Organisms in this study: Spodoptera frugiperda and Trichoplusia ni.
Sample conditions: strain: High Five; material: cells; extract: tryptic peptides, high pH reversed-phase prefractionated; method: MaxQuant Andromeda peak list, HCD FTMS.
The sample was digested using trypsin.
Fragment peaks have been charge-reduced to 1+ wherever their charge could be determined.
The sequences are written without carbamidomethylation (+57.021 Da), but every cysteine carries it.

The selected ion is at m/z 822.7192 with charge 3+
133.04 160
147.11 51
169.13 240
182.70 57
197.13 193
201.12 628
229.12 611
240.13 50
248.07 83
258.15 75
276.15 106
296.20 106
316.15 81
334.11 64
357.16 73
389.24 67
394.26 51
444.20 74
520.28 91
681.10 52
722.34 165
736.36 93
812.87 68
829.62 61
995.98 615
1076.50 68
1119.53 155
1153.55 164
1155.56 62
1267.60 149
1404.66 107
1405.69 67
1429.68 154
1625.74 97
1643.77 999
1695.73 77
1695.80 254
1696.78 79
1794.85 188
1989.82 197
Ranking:
#1 VESCPVVAGYHNGNFISDMLEK (confidence 0.99)
Mods: only the fixed ones
Formula: C107H164N28O35S2
Monoisotopic mass: 2465.1355 Da
Bond coverage: 14 of 21
Source protein: Protein misato (LOC113502532, A0A7E5WIH3)
Protein positions: 476-497
Measured neutral mass: 2465.136 Da
Residues the ladder does not order: V1-E2, P5-V6, G9-Y10, G13-I16, S17-D18
Peak annotations:
133.04 → imm. C(cam)
147.11 → y1
169.13 → PV-CO internal
197.13 → PV internal
201.12 → a2
229.12 → b2
248.07 → SC internal
258.15 → y2-H2O
276.15 → y2
296.20 → PVV internal
316.15 → b3
334.11 → SDM internal
357.16 → CPV internal
389.24 → y3
520.28 → y4
722.34 → y6
812.87 → y14²⁺
995.98 → y18²⁺
1119.53 → y20²⁺
1153.55 → y10
1267.60 → y11
1404.66 → y12
1695.80 → y15
1794.85 → y16